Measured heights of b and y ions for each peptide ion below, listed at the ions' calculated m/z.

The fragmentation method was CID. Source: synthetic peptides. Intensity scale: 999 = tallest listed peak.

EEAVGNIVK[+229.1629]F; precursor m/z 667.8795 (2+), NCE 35
330.130	20	b3
425.273	70	y5^2
429.198	20	b4
453.784	60	y6^2
486.219	20	b5
503.318	40	y7^2
523.344	150	y2
538.837	40	y8^2
585.340	999	b9^2
600.262	20	b6
603.358	10	y9^2
622.413	200	y3
713.346	50	b7
735.497	40	y4
812.415	50	b8
849.540	90	y5
906.561	130	y6
1005.629	30	y7

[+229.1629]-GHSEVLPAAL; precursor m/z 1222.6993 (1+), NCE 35
424.251	30	b2
511.283	30	b3
640.325	250	b4
739.394	470	b5
852.478	999	b6
936.515	20	y9
949.530	30	b7
1020.568	150	b8
1091.605	280	b9

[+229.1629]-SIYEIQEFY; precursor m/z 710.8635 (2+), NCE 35
329.150	272	y2
430.286	30	b2
458.192	91	y3
586.251	212	y4
593.350	61	b3
699.335	61	y5
722.392	212	b4
828.377	30	y6
835.476	605	b5
963.535	363	b6
1092.578	999	b7
1239.646	30	b8

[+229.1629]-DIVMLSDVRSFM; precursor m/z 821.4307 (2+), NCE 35
345.197	100	b1
458.281	90	b2
540.260	60	y4
543.260	10	y9^2
557.350	130	b3
629.855	90	b9^2
639.328	999	y5
649.336	10	y11^2
673.371	40	b10^2
688.390	150	b4
746.905	160	b11^2
754.355	50	y6
801.474	100	b5
841.387	40	y7
888.506	50	b6
954.471	50	y8
1003.533	809	b7
1085.512	90	y9
1102.602	20	b8
1184.580	90	y10
1297.664	60	y11

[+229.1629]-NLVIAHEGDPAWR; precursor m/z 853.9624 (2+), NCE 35
344.213	70	b1
457.297	90	b2
529.288	999	y4
556.366	160	b3
589.822	20	b9^2
669.450	140	b4
673.867	10	b11^2
701.337	50	y6
740.487	140	b5
766.907	10	b12^2
830.379	30	y7
877.546	50	b6
967.438	60	y8
1006.588	90	b7
1038.475	80	y9
1063.610	10	b8
1151.559	100	y10
1178.637	749	b9
1250.628	40	y11
1363.712	20	y12
1532.806	10	b12

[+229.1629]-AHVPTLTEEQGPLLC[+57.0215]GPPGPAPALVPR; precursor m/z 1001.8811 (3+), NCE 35
371.240	40	y3
438.266	30	b2
484.324	30	y4
487.793	20	y10^2
536.319	190	y11^2
537.335	110	b3
564.830	30	y12^2
604.330	30	b9^2
644.845	30	y13^2
652.414	190	y6
668.359	110	b10^2
696.870	150	b11^2
701.387	20	y14^2
735.435	20	b5
745.396	30	b12^2
801.938	410	b13^2
806.456	200	y16^2
820.504	100	y8
834.966	160	y17^2
848.519	40	b6
858.480	390	b14^2
877.525	50	y9
898.996	50	y18^2
938.495	350	b15^2
949.567	20	b7
963.517	10	y19^2
967.006	350	b16^2
974.578	110	y10
1071.631	230	y11
1078.609	40	b8
1092.570	130	b19^2
1128.652	350	y12
1141.096	30	b20^2
1176.615	360	b21^2
1207.652	60	b9
1225.141	10	b22^2
1234.154	30	y24^2
1260.660	90	b23^2
1288.683	330	y13
1317.202	230	b24^2
1335.711	120	b10
1366.736	999	b25^2
1392.732	110	b11
1401.767	60	y14
1415.262	10	b26^2
1602.869	20	b13
1611.904	30	y16
1668.925	20	y17
1715.953	20	b14
1875.984	10	b15
1933.005	40	b16

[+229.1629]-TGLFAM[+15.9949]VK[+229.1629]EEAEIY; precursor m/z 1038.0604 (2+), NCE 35
331.218	30	b1
388.239	20	b2
501.323	70	b3
624.288	10	y5
648.392	80	b4
661.899	40	b8^2
719.429	70	b5
726.420	80	b9^2
753.330	20	y6
787.902	10	y11^2
790.942	200	b10^2
826.460	170	b11^2
866.464	30	b6
872.955	30	y13^2
890.981	460	b12^2
947.523	999	b13^2
965.533	70	b7
1110.588	80	y7
1209.656	50	y8
1322.791	10	b8
1356.692	30	y9
1427.729	50	y10
1451.833	10	b9
1574.797	30	y11
1744.903	20	y13

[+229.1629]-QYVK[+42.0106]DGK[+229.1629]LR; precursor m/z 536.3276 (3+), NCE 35
175.119	50	y1
323.234	20	y3^2
351.745	999	y4^2
358.229	60	b1
395.737	10	b4^2
409.258	30	y5^2
494.311	40	y6^2
521.292	110	b2
543.845	30	y7^2
620.361	80	b3
625.377	150	y8^2
660.390	170	b7^2
702.482	80	y4
716.932	170	b8^2
790.466	30	b4
817.509	10	y5
905.493	310	b5

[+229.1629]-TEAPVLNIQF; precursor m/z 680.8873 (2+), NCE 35
294.145	333	y2
331.218	39	b1
407.229	118	y3
460.260	98	b2
521.272	255	y4
531.298	314	b3
628.350	235	b4
634.356	314	y5
727.419	490	b5
733.424	59	y6
830.477	176	y7
840.503	490	b6
901.514	39	y8
954.546	588	b7
1067.630	999	b8
1195.688	39	b9

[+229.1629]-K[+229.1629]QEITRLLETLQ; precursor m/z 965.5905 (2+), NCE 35
490.251	20	y4
587.428	130	b1
608.351	150	y10^2
664.427	90	b7^2
672.380	20	y11^2
715.487	70	b2
716.419	20	y6
720.969	190	b8^2
785.490	689	b9^2
836.014	689	b10^2
844.529	210	b3
872.520	60	y7
892.556	999	b11^2
973.568	30	y8
1058.661	50	b5
1086.652	140	y9
1214.762	30	b6
1215.694	70	y10
1327.846	40	b7
1343.753	90	y11
1440.930	30	b8
1569.973	30	b9
1671.021	10	b10
1784.105	20	b11

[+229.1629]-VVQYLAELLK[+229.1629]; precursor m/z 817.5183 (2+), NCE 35
329.239	619	b1
376.276	999	y1
428.307	430	b2
458.307	60	y6^2
489.360	549	y2
539.839	110	y7^2
556.366	759	b3
602.444	829	y3
603.868	230	y8^2
653.403	70	y9^2
719.429	879	b4
731.486	579	y4
802.524	929	y5
832.513	579	b5
903.550	549	b6
915.608	669	y6
1032.593	859	b7
1078.671	649	y7
1145.677	619	b8
1206.729	430	y8
1258.761	519	b9
1305.798	639	y9

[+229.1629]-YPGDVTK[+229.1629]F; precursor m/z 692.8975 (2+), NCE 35
393.234	549	b1
490.286	10	b2
496.784	50	y7^2
523.344	60	y2
547.308	20	b3
610.358	160	b7^2
624.392	80	y3
662.335	500	b4
723.460	450	y4
761.403	30	b5
838.487	30	y5
862.451	20	b6
895.509	30	y6
992.561	999	y7

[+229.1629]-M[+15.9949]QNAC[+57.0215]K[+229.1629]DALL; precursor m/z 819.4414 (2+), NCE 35
377.206	37	b1
505.264	25	b2
604.320	62	b6^2
619.307	25	b3
631.342	50	y9^2
661.833	999	b7^2
690.344	37	b4
697.352	400	b8^2
753.894	662	b9^2
850.375	12	b5
948.539	62	y6
1019.576	62	y7
1133.619	50	y8
1261.677	62	y9